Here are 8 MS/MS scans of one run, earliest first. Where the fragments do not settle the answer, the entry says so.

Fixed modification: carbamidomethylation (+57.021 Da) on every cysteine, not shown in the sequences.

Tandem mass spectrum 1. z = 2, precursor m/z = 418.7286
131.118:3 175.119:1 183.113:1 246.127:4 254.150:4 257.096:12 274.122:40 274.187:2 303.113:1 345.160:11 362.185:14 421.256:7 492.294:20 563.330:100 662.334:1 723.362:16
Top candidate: ICAAFVR (prob. 0.90)
Modifications: only the fixed ones
Explained peaks: {"y1": 175.119, "a2": 246.127, "b2": 274.122, "y2": 274.187, "CAA internal": 303.113, "b3": 345.160, "y6^2": 362.185, "y3": 421.256, "y4": 492.294, "y5": 563.330, "b6": 662.334, "y6": 723.362}

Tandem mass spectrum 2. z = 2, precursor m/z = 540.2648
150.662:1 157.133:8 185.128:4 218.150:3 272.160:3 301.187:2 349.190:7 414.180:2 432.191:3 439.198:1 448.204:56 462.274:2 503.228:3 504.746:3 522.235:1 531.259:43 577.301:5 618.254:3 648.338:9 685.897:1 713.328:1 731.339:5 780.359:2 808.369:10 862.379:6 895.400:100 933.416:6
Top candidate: GMDKAVEMAK (prob. 0.99)
Modifications: none
Explained peaks: {"y2": 218.150, "y3": 349.190, "b4-H2O": 414.180, "b4": 432.191, "b5": 503.228, "prec-H2O^2": 531.259, "y5": 577.301, "y6": 648.338, "b7-H2O": 713.328, "b7": 731.339, "b8": 862.379, "b9": 933.416}

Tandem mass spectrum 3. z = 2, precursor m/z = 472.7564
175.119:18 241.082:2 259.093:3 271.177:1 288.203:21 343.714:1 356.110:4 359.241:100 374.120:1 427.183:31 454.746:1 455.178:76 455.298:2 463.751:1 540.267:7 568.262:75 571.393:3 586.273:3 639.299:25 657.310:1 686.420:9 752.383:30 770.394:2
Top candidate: EEDVIAIR (prob. 0.98)
Modifications: none
Explained peaks: {"y1": 175.119, "b2-H2O": 241.082, "b2": 259.093, "y2-NH3": 271.177, "y2": 288.203, "y6^2": 343.714, "b3-H2O": 356.110, "y3": 359.241, "b3": 374.120, "b4-H2O": 455.178, "y4-NH3": 455.298, "prec-H2O^2": 463.751, "b5-H2O": 568.262, "y5": 571.393, "b5": 586.273, "b6-H2O": 639.299, "b6": 657.310, "y6": 686.420, "b7-H2O": 752.383, "b7": 770.394}

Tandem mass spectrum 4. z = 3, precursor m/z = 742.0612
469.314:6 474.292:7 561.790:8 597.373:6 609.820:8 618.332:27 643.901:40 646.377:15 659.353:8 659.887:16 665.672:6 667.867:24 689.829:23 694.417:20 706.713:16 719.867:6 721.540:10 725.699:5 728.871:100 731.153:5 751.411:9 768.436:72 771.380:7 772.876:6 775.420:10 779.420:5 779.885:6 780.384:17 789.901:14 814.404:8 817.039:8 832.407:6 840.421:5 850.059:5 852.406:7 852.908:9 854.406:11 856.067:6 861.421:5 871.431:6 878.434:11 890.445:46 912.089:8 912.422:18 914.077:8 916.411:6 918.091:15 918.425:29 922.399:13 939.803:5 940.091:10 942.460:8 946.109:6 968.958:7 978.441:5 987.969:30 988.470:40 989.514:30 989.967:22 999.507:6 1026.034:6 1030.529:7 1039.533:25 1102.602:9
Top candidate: KVIGAGAGNPPCIVDETADLVK (prob. 0.99)
Modifications: only the fixed ones
Explained peaks: {"b5": 469.314, "y4": 474.292, "b12^2": 561.790, "b7": 597.373, "b13-NH3^2": 609.820, "b13^2": 618.332, "y6": 646.377, "b14-NH3^2": 659.353, "b14^2": 667.867, "y13-H2O^2": 719.867, "y13^2": 728.871, "b9-NH3": 751.411, "b9": 768.436, "y7": 775.420, "b16^2": 789.901, "y15^2": 814.404, "b17^2": 840.421, "y17^2": 878.434, "y8": 890.445, "y19^2": 942.460, "y9": 989.514, "b21-H2O^2": 1030.529, "b21^2": 1039.533, "y10": 1102.602}

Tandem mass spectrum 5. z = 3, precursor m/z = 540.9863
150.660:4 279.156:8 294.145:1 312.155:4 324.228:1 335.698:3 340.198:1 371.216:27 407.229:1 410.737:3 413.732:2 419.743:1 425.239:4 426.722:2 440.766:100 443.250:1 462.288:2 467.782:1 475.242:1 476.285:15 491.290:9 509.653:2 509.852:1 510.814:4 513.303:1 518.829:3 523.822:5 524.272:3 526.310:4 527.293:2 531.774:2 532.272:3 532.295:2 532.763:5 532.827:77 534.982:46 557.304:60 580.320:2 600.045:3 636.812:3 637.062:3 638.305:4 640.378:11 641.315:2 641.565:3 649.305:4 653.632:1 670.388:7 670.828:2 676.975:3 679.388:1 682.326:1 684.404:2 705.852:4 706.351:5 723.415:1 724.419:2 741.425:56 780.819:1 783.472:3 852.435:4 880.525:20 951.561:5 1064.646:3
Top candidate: RAIDALTPLLPDGIR (prob. 0.90)
Modifications: none
Explained peaks: {"y5^2": 279.156, "PLL internal": 324.228, "y6^2": 335.698, "b7^2": 371.216, "b8-H2O^2": 410.737, "b8^2": 419.743, "y8^2": 440.766, "b9^2": 476.285, "y9^2": 491.290, "b10-H2O^2": 523.822, "b5": 527.293, "b10^2": 532.827, "prec-H2O^3": 534.982, "y5": 557.304, "b6": 640.378, "y6": 670.388, "b7-H2O": 723.415, "b7": 741.425, "y7": 783.472, "y8": 880.525, "b9": 951.561, "b10": 1064.646}

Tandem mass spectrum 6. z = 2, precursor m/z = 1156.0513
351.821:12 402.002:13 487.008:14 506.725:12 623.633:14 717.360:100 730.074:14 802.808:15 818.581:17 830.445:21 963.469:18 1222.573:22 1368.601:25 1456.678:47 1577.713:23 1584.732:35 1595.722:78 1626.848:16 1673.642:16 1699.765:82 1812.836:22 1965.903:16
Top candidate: AAEDIINGASFDYNLPCIAEK (prob. 0.90)
Modifications: only the fixed ones
Explained peaks: {"y6": 717.360, "y7": 830.445, "y10": 1222.573, "y12": 1456.678, "b15-NH3": 1577.713, "y14": 1584.732}

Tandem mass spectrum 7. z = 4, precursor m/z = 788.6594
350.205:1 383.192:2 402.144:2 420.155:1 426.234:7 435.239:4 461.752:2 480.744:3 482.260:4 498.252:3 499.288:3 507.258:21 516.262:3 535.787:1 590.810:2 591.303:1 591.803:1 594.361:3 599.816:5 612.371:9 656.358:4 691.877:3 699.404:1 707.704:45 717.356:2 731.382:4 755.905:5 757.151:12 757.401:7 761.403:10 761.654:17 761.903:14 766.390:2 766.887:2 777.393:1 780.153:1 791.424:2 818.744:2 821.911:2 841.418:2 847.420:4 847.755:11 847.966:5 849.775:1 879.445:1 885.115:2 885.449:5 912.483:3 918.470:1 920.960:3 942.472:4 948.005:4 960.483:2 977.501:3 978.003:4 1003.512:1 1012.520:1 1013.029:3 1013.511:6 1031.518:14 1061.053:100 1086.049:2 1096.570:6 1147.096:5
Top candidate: QSLAVISCTAPEAEIAQALQQHDSLVLMK (prob. 0.99)
Modifications: only the fixed ones
Explained peaks: {"b4-NH3": 383.192, "SCTA internal": 420.155, "b5-NH3": 482.260, "b5": 499.288, "y9^2": 535.787, "y10-H2O^2": 590.810, "y10-NH3^2": 591.303, "y10-NH3^2 iso1": 591.803, "b6-H2O": 594.361, "y10^2": 599.816, "b6": 612.371, "y11^2": 656.358, "y12^2": 691.877, "b7": 699.404, "y19^3": 707.704, "y20^3": 731.382, "y13^2": 755.905, "y14^2": 791.424, "b8-H2O": 841.418, "y23^3": 847.420, "y23^3 iso1": 847.755, "y15^2": 847.966, "y24^3": 885.115, "y24^3 iso1": 885.449, "y16^2": 912.483, "b9-H2O": 942.472, "y17^2": 948.005, "b9": 960.483, "y18^2": 1012.520, "y18^2 iso1": 1013.029, "b10-H2O": 1013.511, "b10": 1031.518, "y19^2": 1061.053, "y20^2": 1096.570, "y21^2": 1147.096}

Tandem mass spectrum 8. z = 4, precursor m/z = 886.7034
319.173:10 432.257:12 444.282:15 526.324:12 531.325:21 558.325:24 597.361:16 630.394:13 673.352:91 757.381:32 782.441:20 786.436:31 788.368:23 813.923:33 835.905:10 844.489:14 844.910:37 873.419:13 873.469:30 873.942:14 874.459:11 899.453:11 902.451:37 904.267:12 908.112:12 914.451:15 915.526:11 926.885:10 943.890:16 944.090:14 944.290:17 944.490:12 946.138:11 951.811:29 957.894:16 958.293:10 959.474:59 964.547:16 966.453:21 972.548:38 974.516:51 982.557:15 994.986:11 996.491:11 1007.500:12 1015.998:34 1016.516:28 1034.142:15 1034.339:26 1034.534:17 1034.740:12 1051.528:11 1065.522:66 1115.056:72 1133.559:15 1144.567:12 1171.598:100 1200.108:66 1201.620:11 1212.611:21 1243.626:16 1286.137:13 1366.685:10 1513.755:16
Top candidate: EVLALAGGATVDDPGFINGGPM[Oxidation]MGGLITSLDNPVTK (prob. 0.45); else EVLALAGGATVDDPGFINGGPMM[Oxidation]GGLITSLDNPVTK (prob. 0.45)
Explained peaks for the first candidate: {"y4": 444.282, "b5": 526.324, "y5": 558.325, "b6": 597.361, "y6": 673.352, "b9": 782.441, "y7": 786.436, "y8": 873.469, "y17^2": 873.942, "y18^2": 902.451, "y19^2": 959.474, "b11-H2O": 964.547, "y9": 974.516, "b11": 982.557, "y20-NH3^2": 1007.500, "b13": 1212.611, "b15": 1366.685, "b16": 1513.755}

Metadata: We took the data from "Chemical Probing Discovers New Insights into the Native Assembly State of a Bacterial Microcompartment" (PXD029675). Species sampled: Salmonella enterica subsp. enterica serovar Typhimurium str. LT2. Chemical probes were used to study the native assembly state of a bacterial microcompartment from Salmonella typhimurium LT2. Purified microcompartments were cross-linked with DSSO and analysed by cross-linking mass spectrometry to map protein-protein interactions among shell and cargo proteins. The runs are search results of one cross-linked sample acquired with different fragmentation strategies. Microcompartments cross-linked with DSSO (1 h, room temperature), quenched with DTT, S-Trap trypsin digestion; Orbitrap Fusion Lumos with ETD, MS2 or MS2-MS3 acquisition for cross-link identification. The sample: strain: LT2; treatment: DSSO cross-linker. The protein sample was treated with trypsin for digestion. Spectra were acquired by CID fragmentation; the instrument was Orbitrap Fusion Lumos.